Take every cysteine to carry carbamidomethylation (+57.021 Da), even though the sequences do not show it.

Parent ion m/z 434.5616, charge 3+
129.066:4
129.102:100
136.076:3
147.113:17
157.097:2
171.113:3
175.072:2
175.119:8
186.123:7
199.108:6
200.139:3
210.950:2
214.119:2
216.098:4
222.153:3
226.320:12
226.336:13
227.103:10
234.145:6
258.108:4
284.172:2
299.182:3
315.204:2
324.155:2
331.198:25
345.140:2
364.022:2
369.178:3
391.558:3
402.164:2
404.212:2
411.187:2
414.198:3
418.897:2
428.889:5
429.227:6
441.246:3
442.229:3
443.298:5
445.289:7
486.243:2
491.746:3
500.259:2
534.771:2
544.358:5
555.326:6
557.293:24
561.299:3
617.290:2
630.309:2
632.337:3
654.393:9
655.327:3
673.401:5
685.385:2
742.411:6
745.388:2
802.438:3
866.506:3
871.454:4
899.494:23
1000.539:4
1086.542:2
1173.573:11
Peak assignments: 129.10 -> y1-18, 331.20 -> y3, 557.29 -> y5, 147.11 -> y1, 1173.57 -> y11, 234.15 -> y2, 199.11 -> b2-17, 429.23 -> parent-17^3 isotope, 742.41 -> y7, 428.89 -> parent-17^3, 871.45 -> y8, 414.20 -> b4-17, 442.23 -> y4-18, 491.75 -> y9-17^2, 534.77 -> b10^2, 1086.54 -> y10, 324.16 -> int PEP, 745.39 -> b7, 157.10 -> y3-18^2, 617.29 -> b6, 486.24 -> b9^2, 685.39 -> y6, 411.19 -> int PEPS, 402.16 -> int SQEG, 345.14 -> int SQE, 500.26 -> y9^2
Sequence: KSSQEGKPEPSK [0.99]
Mods: none | Formula: C54H92N16O21 | Calculated monoisotopic mass: 1300.6623 Da | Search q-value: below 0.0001 | Precursor neutral mass: 1300.663 Da

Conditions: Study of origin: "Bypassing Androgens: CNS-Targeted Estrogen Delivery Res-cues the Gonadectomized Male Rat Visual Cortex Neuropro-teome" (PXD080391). Organism of origin: Rattus norvegicus. Sample details: strain: Brown Norway; material: visual cortex. The sample was digested using trypsin. Spectra from Orbitrap Exploris 480.